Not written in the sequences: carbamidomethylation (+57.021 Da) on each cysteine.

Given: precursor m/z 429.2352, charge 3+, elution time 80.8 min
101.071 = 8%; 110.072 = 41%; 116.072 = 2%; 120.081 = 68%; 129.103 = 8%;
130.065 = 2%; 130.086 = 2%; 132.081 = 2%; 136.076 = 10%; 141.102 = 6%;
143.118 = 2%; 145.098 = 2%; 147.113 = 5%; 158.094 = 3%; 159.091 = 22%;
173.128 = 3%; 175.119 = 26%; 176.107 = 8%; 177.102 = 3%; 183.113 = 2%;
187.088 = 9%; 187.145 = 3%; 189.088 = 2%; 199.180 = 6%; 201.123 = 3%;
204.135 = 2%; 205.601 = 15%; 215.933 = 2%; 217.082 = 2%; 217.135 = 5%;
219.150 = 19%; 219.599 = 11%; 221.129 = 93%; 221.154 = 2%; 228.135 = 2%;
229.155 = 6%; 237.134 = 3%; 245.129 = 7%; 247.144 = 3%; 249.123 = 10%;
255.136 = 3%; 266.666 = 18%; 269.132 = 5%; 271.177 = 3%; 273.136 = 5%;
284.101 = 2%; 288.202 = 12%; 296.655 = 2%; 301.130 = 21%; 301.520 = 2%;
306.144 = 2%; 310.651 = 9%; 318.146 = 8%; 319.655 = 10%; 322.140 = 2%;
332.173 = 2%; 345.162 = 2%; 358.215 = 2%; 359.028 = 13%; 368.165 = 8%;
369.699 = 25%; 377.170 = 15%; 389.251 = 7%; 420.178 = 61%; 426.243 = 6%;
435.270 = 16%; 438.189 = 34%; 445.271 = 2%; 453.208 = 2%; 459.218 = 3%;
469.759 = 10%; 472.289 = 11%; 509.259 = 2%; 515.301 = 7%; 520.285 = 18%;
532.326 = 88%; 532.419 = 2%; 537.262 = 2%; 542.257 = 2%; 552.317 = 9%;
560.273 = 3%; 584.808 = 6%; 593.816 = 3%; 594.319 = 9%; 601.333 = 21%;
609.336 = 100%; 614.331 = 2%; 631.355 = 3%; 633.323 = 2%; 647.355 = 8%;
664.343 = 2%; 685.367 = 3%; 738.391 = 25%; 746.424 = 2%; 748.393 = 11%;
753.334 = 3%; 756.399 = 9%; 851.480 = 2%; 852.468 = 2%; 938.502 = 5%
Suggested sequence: VFTSLHESRPL, 0.99
Modified residues: none; Elemental formula: C58H92N16O17; Calculated monoisotopic mass: 1284.6826 Da; Intensity explained: 25%; Observed mass: 1284.684 Da; Specificity: one end was not made by the enzyme; Residues the ladder does not order: S8-R9, P10-L11
Ions assigned:
ion	m/z
y2	229.155
y4	472.289
y5	601.333
y6	738.391
y6^2	369.699
y7	851.480
y7^2	426.243
y8	938.502
y8^2	469.759
y9^2	520.285
y10^2	593.816
b2	247.144
b6	685.367
y4-NH3^2	228.135
y10-H2O^2	584.808
a2	219.150
imm H	110.072
imm F	120.081

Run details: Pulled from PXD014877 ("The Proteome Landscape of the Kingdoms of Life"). Experimental condition: organism: Gallus gallus; fraction: high-pH fraction 7. Enzyme: trypsin. Tandem mass spectra were obtained on Q Exactive by means of HCD fragmentation.